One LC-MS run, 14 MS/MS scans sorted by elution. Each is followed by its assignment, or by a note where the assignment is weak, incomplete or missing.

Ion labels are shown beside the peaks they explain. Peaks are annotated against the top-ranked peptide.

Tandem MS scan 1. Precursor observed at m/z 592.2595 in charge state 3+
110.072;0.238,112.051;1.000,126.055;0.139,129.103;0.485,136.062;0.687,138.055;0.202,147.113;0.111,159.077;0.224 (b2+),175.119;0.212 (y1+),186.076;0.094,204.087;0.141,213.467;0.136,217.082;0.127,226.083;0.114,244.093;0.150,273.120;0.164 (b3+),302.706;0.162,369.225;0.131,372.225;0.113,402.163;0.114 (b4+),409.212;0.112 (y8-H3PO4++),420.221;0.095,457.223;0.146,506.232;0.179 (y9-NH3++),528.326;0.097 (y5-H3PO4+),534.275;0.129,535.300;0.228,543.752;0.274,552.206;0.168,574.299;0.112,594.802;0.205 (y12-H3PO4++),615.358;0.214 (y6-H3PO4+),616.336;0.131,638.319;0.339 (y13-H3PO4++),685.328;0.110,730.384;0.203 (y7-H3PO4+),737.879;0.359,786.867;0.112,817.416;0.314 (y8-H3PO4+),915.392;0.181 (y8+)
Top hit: TGNESGSNLSDSGS[Phospho]VKR (very likely, 90%) or TGNESGSNLSDS[Phospho]GSVKR (long shot, 10%)
The peaks do not settle the modification site.
Share of listed intensity explained: 30%
Backbone bonds with an ion: 5 of 16
Protein match: CAP-Gly domain-containing linker protein 2 (CLIP2, Q9UDT6)
Protein's organism: Homo sapiens

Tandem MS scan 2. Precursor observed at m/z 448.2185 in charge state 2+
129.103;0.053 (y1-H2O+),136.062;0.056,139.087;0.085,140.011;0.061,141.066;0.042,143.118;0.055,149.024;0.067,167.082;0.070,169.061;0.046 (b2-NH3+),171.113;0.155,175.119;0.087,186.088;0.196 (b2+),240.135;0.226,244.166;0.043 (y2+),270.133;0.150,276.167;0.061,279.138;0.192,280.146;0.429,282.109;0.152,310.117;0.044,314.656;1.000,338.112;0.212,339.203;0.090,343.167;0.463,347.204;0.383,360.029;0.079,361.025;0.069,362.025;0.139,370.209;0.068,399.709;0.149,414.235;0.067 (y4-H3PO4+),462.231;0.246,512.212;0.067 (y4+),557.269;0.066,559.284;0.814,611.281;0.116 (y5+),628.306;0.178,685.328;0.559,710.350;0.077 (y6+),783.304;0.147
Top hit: ANVVTS[Phospho]PK (likely, 65%) or ANVVT[Phospho]SPK (long shot, 25%)
The peaks do not settle the modification site.
Protein match: Isoform Delta 4 of Calcium/calmodulin-dependent protein kinase type II subunit delta (CAMK2D, Q13557-4)
Protein's organism: Homo sapiens

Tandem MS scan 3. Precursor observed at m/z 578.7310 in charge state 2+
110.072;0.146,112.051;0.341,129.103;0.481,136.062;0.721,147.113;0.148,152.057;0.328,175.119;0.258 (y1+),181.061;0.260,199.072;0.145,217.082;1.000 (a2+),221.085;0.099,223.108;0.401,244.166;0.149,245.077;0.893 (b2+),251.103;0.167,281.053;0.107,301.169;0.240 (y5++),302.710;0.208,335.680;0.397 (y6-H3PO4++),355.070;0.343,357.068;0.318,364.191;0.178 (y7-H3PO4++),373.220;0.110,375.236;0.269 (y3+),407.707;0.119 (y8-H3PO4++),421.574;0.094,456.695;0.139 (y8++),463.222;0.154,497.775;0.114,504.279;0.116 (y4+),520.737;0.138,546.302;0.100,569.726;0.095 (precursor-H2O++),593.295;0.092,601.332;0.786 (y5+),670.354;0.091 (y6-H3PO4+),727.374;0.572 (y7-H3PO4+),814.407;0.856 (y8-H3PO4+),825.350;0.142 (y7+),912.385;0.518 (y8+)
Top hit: DESGS[Phospho]PESIR (near certain, 99%)
Share of listed intensity explained: 56%
Backbone bonds with an ion: 6 of 9
Protein match: Ribosomal protein S6 kinase alpha-2 (RPS6KA2, Q15349)
Protein's organism: Homo sapiens

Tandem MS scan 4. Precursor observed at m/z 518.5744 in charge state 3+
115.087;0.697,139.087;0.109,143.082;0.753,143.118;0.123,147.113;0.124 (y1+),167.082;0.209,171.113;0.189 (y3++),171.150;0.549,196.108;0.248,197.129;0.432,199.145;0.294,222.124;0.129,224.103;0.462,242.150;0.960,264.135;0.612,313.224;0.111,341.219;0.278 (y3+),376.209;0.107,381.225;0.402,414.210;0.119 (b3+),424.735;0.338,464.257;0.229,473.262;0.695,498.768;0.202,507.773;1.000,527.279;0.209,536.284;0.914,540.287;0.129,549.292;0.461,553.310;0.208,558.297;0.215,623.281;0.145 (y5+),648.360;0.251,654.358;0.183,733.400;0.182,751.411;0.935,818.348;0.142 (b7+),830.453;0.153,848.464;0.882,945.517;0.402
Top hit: RQEMESGITT[Phospho]PPK (toss-up, 45%) or RQEMESGIT[Phospho]TPPK (toss-up, 40%) or something unlisted (long shot, 15%)
The peaks do not settle the modification site.
Protein match: Neurofibromin (NF1, P21359)
Protein's organism: Homo sapiens

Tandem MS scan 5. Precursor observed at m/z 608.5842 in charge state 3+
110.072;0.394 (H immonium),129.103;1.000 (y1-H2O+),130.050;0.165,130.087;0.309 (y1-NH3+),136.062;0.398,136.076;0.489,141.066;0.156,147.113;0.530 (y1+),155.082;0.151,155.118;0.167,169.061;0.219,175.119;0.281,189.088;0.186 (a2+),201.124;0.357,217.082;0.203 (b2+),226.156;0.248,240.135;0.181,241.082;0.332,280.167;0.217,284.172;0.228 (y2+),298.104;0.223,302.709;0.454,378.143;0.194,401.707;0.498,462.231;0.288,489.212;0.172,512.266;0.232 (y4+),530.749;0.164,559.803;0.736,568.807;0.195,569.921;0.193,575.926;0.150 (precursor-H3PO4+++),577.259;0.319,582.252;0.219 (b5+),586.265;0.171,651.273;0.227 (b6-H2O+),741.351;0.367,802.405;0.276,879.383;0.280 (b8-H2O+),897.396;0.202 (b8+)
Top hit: ESVHESIDTM[Oxidation]S[Phospho]PMHK (likely, 80%) or ESVHESIDT[Phospho]M[Oxidation]SPMHK (long shot, 5%)
The peaks do not settle the modification site.
Protein match: Microtubule-associated protein 2 (MAP2, P11137)
Protein's organism: Homo sapiens

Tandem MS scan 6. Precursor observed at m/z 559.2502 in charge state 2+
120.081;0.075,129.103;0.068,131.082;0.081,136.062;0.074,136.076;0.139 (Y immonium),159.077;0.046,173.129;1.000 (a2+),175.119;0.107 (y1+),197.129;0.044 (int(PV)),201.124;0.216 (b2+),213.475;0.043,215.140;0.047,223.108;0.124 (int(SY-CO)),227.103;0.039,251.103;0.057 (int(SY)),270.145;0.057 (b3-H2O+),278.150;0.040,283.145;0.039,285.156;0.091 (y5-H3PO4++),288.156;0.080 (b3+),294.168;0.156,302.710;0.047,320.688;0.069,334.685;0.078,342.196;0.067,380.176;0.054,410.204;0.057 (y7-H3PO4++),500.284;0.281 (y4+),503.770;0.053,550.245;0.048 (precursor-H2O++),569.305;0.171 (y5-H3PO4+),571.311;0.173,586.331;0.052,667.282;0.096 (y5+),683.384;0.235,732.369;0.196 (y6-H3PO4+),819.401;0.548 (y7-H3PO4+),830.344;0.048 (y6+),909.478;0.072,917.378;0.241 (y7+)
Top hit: SLSYS[Phospho]PVER (near certain, 99%)
Share of listed intensity explained: 69%
Backbone bonds with an ion: 5 of 8
Protein match: Serine/arginine repetitive matrix protein 2 (SRRM2, Q9UQ35)
Protein's organism: Homo sapiens

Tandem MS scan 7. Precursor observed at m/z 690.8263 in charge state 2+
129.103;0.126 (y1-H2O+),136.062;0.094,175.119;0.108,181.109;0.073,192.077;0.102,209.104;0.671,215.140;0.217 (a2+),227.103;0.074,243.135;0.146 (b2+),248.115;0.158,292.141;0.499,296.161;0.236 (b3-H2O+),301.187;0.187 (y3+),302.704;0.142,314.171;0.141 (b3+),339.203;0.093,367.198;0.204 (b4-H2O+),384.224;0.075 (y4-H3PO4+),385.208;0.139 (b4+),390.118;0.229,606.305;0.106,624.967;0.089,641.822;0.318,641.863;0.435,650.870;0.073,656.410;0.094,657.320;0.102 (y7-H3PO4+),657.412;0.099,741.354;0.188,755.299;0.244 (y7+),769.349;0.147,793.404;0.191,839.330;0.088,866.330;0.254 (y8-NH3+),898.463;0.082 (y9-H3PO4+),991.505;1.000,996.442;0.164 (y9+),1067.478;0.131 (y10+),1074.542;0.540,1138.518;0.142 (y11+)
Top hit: ELAALQGSET[Phospho]PGK (very likely, 90%) or ELAALQGS[Phospho]ETPGK (long shot, 10%)
The peaks do not settle the modification site.
Share of listed intensity explained: 32%
Backbone bonds with an ion: 5 of 12
Protein match: Muscarinic acetylcholine receptor M1 (CHRM1, P11229)
Protein's organism: Homo sapiens

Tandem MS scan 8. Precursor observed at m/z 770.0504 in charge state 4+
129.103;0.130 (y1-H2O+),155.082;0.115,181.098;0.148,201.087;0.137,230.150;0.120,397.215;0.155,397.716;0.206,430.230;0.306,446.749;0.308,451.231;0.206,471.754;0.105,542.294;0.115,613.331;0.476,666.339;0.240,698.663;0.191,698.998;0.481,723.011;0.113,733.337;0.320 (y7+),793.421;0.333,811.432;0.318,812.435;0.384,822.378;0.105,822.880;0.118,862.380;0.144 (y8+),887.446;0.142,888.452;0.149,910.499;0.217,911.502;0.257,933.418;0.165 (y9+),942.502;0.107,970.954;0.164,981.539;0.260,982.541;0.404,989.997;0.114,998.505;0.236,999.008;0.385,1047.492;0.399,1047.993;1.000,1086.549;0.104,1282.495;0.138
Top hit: EGSS[Phospho]EKEEGEQEEGETEAEAEGEEAEAK (long shot, 30%) or EGS[Phospho]SEKEEGEQEEGETEAEAEGEEAEAK (long shot, 25%) or EGSSEKEEGEQEEGET[Phospho]EAEAEGEEAEAK (long shot, 5%) or something unlisted (toss-up, 40%)
The peaks do not settle the modification site.

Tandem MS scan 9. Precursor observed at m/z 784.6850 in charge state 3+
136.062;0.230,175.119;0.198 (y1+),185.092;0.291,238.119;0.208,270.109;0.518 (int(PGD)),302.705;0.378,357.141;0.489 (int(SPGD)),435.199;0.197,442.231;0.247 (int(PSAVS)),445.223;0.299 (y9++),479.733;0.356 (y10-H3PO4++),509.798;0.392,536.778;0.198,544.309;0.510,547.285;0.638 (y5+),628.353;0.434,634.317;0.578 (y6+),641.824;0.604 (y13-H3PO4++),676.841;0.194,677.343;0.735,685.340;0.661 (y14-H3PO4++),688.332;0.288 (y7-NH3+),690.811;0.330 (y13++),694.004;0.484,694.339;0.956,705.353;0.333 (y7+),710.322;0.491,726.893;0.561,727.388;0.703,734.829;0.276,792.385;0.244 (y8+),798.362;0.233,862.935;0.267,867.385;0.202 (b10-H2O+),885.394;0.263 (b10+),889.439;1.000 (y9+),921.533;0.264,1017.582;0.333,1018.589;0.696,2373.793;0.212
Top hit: SSPGDSPSAVSPNLS[Phospho]PSASPTSSR (very likely, 90%)
Share of listed intensity explained: 44%
Backbone bonds with an ion: 8 of 23
Protein match: Inositol 1,4,5-triphosphate receptor associated 1 (IRAG1, Q9Y6F6)
Protein's organism: Homo sapiens

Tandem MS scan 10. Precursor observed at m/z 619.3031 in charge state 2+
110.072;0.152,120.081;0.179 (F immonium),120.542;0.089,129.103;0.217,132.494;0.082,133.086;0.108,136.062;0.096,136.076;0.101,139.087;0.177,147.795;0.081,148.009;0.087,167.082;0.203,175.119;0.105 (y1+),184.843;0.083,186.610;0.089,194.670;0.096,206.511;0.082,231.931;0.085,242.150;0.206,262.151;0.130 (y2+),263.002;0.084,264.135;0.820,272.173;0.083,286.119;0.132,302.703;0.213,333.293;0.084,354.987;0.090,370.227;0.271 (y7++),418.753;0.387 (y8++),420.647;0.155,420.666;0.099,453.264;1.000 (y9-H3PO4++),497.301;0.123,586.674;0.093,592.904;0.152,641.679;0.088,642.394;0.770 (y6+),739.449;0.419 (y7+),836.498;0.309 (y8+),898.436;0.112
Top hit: FSS[Phospho]PPPLAVSR (very likely, 90%) or FS[Phospho]SPPPLAVSR (long shot, 5%)
The peaks do not settle the modification site.
Share of listed intensity explained: 45%
Backbone bonds with an ion: 5 of 10
Protein match: Ras-specific guanine nucleotide-releasing factor 2 (RASGRF2, O14827)
Protein's organism: Homo sapiens

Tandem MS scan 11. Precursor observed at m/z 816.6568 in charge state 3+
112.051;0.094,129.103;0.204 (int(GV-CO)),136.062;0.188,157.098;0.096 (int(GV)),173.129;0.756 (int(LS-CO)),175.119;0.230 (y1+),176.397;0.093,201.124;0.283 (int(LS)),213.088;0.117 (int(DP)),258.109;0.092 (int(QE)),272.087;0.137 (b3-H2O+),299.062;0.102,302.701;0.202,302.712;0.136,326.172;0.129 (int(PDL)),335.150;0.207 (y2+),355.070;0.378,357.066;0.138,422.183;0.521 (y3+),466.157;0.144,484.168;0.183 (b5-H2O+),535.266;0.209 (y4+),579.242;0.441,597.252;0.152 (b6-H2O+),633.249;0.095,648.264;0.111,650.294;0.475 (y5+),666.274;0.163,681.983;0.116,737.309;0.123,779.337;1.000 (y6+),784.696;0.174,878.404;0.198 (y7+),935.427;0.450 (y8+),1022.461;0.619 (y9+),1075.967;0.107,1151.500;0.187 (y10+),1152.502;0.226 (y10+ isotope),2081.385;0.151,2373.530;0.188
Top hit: SSDPDLSANS[Phospho]DQESGVEDLSC[Carbamidomethyl]R (toss-up, 50%) or SS[Phospho]DPDLSANSDQESGVEDLSC[Carbamidomethyl]R (long shot, 20%) or S[Phospho]SDPDLSANSDQESGVEDLSC[Carbamidomethyl]R (long shot, 15%) or SSDPDLS[Phospho]ANSDQESGVEDLSC[Carbamidomethyl]R (long shot, 5%)
The peaks do not settle the modification site.
Protein match: Phosphatidylinositol-3-phosphate phosphatase MTMR7 (MTMR7, Q9Y216)
Protein's organism: Homo sapiens

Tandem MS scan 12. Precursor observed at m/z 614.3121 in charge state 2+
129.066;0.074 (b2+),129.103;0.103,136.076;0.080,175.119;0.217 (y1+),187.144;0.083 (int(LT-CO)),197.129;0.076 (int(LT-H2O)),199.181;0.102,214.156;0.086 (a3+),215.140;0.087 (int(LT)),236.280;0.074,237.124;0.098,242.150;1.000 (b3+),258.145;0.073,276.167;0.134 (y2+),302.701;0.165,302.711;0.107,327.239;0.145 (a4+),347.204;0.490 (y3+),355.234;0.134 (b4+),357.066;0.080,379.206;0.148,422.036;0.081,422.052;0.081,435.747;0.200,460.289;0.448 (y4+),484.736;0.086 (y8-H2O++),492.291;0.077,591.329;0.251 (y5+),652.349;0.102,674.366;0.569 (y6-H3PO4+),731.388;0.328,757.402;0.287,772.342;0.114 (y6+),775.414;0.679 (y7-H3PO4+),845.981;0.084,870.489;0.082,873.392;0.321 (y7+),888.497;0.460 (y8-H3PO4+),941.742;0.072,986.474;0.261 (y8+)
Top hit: GAILTT[Phospho]MLATR (near certain, 99%)
Share of listed intensity explained: 70%
Backbone bonds with an ion: 9 of 10

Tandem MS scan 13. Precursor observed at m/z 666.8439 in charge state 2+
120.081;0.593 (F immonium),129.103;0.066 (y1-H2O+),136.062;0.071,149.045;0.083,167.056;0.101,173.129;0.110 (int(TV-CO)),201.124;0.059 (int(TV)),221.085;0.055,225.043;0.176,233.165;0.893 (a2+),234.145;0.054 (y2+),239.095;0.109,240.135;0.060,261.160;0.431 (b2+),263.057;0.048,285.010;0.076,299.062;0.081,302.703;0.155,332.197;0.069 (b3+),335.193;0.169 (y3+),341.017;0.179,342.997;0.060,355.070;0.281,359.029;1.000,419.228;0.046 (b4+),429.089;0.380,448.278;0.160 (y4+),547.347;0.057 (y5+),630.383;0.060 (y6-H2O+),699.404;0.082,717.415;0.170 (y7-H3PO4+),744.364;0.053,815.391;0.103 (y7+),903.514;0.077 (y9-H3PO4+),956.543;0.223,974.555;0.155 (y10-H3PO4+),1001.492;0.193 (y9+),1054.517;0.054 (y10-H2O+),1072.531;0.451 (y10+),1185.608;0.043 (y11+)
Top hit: FLASVS[Phospho]TVLTSK (toss-up, 50%) or FLASVST[Phospho]VLTSK (toss-up, 45%)
The peaks do not settle the modification site.
Protein match: Hemoglobin subunit alpha (HBA1, P69905)
Protein's organism: Homo sapiens

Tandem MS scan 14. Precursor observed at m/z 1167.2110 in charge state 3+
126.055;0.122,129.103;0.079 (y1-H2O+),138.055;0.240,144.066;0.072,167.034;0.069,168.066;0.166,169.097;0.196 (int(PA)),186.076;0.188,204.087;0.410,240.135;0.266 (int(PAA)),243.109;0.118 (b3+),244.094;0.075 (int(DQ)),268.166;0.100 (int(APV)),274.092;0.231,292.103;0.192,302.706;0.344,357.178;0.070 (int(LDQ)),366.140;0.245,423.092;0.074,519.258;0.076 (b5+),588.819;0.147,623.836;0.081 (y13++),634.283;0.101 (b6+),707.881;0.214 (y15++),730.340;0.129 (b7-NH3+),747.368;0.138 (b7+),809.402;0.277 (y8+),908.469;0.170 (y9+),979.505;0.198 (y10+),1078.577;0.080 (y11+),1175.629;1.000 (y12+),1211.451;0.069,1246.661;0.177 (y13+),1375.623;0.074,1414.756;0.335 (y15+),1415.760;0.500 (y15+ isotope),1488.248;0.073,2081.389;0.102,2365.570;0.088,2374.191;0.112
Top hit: AGNLYDISEDNS[Phospho]LQELDQPAAPVAVTSNASTTK (likely, 65%) or AGNLYDIS[Phospho]EDNSLQELDQPAAPVAVTSNASTTK (long shot, 25%)
The peaks do not settle the modification site.
Protein match: Glutamate receptor ionotropic, NMDA 2B (GRIN2B, Q13224)
Protein's organism: Homo sapiens

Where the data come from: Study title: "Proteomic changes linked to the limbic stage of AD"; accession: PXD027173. The sample was obtained from Homo sapiens. Sample conditions: material: brain tissue, hippocampal formation; clinical group: Alzheimer's disease (Braak stage III-IV); extract: Fe(III)-IMAC phosphopeptide enrichment. Enzyme: trypsin. Fragment spectra were generated by HCD and measured on Q Exactive HF.